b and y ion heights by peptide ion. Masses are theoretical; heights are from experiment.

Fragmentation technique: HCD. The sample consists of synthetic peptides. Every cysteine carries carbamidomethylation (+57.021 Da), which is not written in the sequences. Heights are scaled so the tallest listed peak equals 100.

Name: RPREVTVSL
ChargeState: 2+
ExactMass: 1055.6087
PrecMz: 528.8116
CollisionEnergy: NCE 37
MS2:
132.102	44 "y1"
219.134	100 "y2"
254.161	10 "b2"
270.156	50 "b4²⁺"
319.690	14 "b5²⁺"
370.214	64 "b6²⁺"
402.235	6 "y7²⁺"
410.262	8 "b3"
419.250	6 "y4"
419.748	42 "b7²⁺"
450.761	6 "y8²⁺"
463.264	71 "b8²⁺"
739.421	10 "b6"
803.462	12 "y7"
838.489	10 "b7"
900.515	51 "y8"

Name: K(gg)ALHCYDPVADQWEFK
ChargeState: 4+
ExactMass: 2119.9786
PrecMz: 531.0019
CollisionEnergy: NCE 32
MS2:
147.113	12 "y1"
294.181	23 "y2"
305.155	1 "y4²⁺"
314.182	2 "b2"
334.820	2 "b7³⁺"
362.682	3 "b5²⁺"
367.171	1 "b8³⁺"
369.184	1 "y5²⁺"
423.224	12 "y3"
427.266	2 "b3"
444.213	4 "b6²⁺"
501.727	100 "b7²⁺"
550.253	44 "b8²⁺"
564.325	5 "b4"
599.787	12 "b9²⁺"
609.303	27 "y4"
635.306	4 "b10²⁺"
692.819	3 "b11²⁺"
724.356	3 "b5"
737.362	11 "y5"
756.849	2 "b12²⁺"
852.389	22 "y6"
887.419	4 "b6"
923.426	45 "y7"
1002.446	32 "b7"
1022.494	2 "y8"
1198.567	2 "b9"

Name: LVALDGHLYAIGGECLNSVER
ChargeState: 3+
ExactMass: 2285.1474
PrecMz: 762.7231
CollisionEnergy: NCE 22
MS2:
175.119	5 "y1"
213.160	32 "b2"
284.197	5 "b3"
304.162	14 "y2"
403.230	5 "y3"
439.213	18 "y7²⁺"
490.262	18 "y4"
527.290	18 "b10²⁺"
532.245	14 "y9²⁺"
560.756	32 "y10²⁺"
583.832	14 "b11²⁺"
604.305	45 "y5"
617.298	23 "y11²⁺"
652.817	5 "y12²⁺"
705.375	9 "b14²⁺"
717.389	27 "y6"
785.390	18 "b15²⁺"
877.420	41 "y7"
945.444	14 "y17²⁺"
982.536	5 "b9"
1006.462	14 "y8"
1037.505	100 "y19²⁺"
1053.573	50 "b10"
1063.484	18 "y9"
1120.505	59 "y10"
1166.657	45 "b11"
1223.678	14 "b12"
1233.589	5 "y11"

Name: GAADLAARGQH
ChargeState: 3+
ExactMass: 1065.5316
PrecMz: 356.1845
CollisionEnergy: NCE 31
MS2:
129.066	49 "b2"
156.077	42 "y1"
171.082	21 "y3²⁺"
200.103	6 "b3"
249.133	8 "y4²⁺"
284.651	28 "y5²⁺"
315.130	2 "b4"
320.170	33 "y6²⁺"
341.157	1 "y3"
376.712	14 "y7²⁺"
428.214	2 "b5"
434.225	13 "y8²⁺"
469.744	5 "y9²⁺"
497.258	69 "y4"
499.251	2 "b6"
568.295	100 "y5"
570.288	3 "b7"
639.332	92 "y6"
752.416	11 "y7"
783.411	1 "b9"
867.443	2 "y8"

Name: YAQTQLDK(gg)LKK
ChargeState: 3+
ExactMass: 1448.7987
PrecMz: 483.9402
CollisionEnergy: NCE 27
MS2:
147.113	6 "y1"
235.108	20 "b2"
275.208	4 "y2"
315.719	3 "y4²⁺"
363.166	3 "b3"
373.232	1 "y5²⁺"
388.292	2 "y3"
429.774	3 "y6²⁺"
464.214	1 "b4"
493.803	4 "y7²⁺"
544.327	38 "y8²⁺"
592.273	1 "b5"
608.356	60 "y9²⁺"
630.430	6 "y4"
643.875	100 "y10²⁺"
745.457	11 "y5"
858.541	9 "y6"
986.599	4 "y7"
1087.647	6 "y8"

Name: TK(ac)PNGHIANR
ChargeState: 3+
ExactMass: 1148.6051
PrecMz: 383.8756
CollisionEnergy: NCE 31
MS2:
175.119	30 "y1"
272.160	26 "b2"
289.162	10 "y2"
305.675	37 "y5²⁺"
334.185	20 "y6²⁺"
339.172	10 "b6²⁺"
360.199	85 "y3"
391.207	36 "y7²⁺"
439.733	69 "y8²⁺"
473.283	100 "y4"
610.342	26 "y5"
667.363	73 "y6"
781.406	71 "y7"
878.459	4 "y8"

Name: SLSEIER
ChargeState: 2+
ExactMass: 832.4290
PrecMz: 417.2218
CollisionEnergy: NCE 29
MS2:
175.119	12 "y1"
201.123	16 "b2"
288.155	2 "b3"
304.162	4 "y2"
417.246	30 "y3"
546.288	10 "y4"
633.320	100 "y5"
746.404	1 "y6"

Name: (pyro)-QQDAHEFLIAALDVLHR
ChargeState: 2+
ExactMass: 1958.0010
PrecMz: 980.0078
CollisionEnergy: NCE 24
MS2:
175.119	26 "y1"
312.178	23 "y2"
355.125	3 "b3"
425.262	18 "y3"
524.330	49 "y4"
563.221	43 "b5"
639.357	27 "y5"
692.263	61 "b6"
752.441	28 "y6"
767.430	51 "y13²⁺"
802.949	61 "y14²⁺"
823.478	53 "y7"
839.332	45 "b7"
860.462	9 "y15²⁺"
894.516	100 "y8"
952.416	75 "b8"
1007.600	68 "y9"
1065.500	68 "b9"
1120.684	37 "y10"
1136.537	34 "b10"
1207.574	20 "b11"
1267.752	44 "y11"
1320.658	13 "b12"
1396.795	25 "y12"
1435.685	27 "b13"
1534.754	10 "b14"
1647.838	7 "b15"
1784.897	7 "b16"

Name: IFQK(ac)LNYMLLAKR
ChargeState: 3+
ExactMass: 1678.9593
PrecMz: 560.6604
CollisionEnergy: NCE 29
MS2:
175.119	21 "y1"
244.171	6 "y4²⁺"
261.160	33 "b2"
300.713	11 "y5²⁺"
303.214	12 "y2"
366.233	5 "y6²⁺"
374.251	36 "y3"
389.218	11 "b3"
393.729	4 "b6²⁺"
447.765	8 "y7²⁺"
475.261	8 "b7²⁺"
487.335	56 "y4"
504.787	25 "y8²⁺"
559.324	18 "b4"
561.329	56 "y9²⁺"
600.419	69 "y5"
646.381	83 "y10²⁺"
710.411	100 "y11²⁺"
731.460	43 "y6"
783.945	79 "y12²⁺"
786.451	11 "b6"
894.523	24 "y7"
949.514	12 "b7"
1008.566	41 "y8"
1080.555	4 "b8"
1121.650	29 "y9"
1291.755	7 "y10"

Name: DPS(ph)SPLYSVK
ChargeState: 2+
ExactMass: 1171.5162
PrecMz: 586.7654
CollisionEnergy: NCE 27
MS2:
147.113	38 "y1"
213.087	59 "b2"
246.181	11 "y2"
333.213	46 "y3"
353.710	46 "y6²⁺"
380.085	11 "b3"
467.117	10 "b4"
496.277	25 "y4"
529.252	83 "y9²⁺"
609.361	18 "y5"
677.254	6 "b6"
706.413	100 "y6"
793.445	45 "y7"
960.444	20 "y8"

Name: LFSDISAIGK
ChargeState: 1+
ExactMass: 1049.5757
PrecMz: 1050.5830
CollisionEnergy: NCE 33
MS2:
147.113	12 "y1"
204.134	47 "y2"
261.160	37 "b2"
317.218	48 "y3"
348.192	10 "b3"
388.255	50 "y4"
463.219	100 "b4"
475.287	86 "y5"
576.303	21 "b5"
588.372	23 "y6"
663.335	13 "b6"
703.398	13 "y7"
734.372	45 "b7"
790.430	29 "y8"

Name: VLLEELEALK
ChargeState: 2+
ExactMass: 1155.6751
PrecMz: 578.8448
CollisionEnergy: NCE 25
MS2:
147.113	4 "y1"
213.160	58 "b2"
260.197	2 "y2"
326.244	8 "b3"
331.234	4 "y3"
455.286	3 "b4"
460.277	4 "y4"
472.769	19 "y8²⁺"
529.311	6 "y9²⁺"
573.361	6 "y5"
584.329	1 "b5"
702.403	17 "y6"
831.446	40 "y7"
897.493	2 "b8"
944.530	100 "y8"
1057.614	11 "y9"

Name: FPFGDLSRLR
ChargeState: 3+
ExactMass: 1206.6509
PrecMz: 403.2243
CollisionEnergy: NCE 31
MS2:
175.119	7 "y1"
245.128	5 "b2"
288.203	2 "y2"
322.714	27 "y5²⁺"
380.227	2 "y6²⁺"
408.738	32 "y7²⁺"
482.272	100 "y8²⁺"
530.799	36 "y9²⁺"
644.420	1 "y5"
816.469	3 "y7"
963.537	1 "y8"